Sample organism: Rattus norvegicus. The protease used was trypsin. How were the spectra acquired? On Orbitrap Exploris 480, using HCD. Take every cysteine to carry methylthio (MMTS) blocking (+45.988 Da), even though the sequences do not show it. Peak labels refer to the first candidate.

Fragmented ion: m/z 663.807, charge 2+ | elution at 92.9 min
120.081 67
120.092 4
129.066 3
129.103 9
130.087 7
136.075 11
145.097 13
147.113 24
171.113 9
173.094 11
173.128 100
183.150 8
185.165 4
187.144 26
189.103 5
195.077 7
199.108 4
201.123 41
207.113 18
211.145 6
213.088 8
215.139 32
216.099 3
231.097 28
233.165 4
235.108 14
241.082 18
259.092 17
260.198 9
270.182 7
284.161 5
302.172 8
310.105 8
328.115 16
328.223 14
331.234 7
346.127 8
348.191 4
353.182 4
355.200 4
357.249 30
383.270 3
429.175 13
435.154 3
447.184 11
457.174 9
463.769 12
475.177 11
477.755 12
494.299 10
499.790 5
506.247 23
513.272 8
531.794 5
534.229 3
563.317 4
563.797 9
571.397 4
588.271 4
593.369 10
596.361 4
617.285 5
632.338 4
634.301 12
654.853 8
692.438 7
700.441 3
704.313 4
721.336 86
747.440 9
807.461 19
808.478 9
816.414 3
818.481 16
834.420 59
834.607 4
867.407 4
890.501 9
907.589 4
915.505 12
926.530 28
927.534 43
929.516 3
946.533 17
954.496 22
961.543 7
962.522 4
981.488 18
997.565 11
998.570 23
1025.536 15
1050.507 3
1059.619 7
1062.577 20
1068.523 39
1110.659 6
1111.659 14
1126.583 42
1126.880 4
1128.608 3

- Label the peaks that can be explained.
  147.113 (y1 +K); 260.198 (y2 +I); 357.249 (y3 +P); 506.247 (y4 +C); 634.301 (y5 +Q); 721.336 (y6 +S); 834.420 (y7 +L); 981.488 (y8 +F); 1068.523 (y9 +S); 259.092 (b2 +EE); 346.127 (b3 +S); 129.103 (y1-H2O); 130.087 (y1-NH3); 617.285 (y5-NH3); 704.313 (y6-NH3); 816.414 (y7-H2O); 1050.507 (y9-H2O); 241.082 (b2-H2O); 328.115 (b3-H2O); 475.177 (b4-H2O); 588.271 (b5-H2O); 231.097 (a2); 348.191 (internal SFL); 120.081 (Imm-F)

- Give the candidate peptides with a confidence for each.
  EESFLSQCPIK
Match probability: 99%

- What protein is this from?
  Ectonucleotide pyrophosphatase/phosphodiesterase family member 1 (Enpp1, Q924C3), residues 589 to 599.

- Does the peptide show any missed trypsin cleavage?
  None present.

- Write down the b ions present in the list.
  b2 and b3.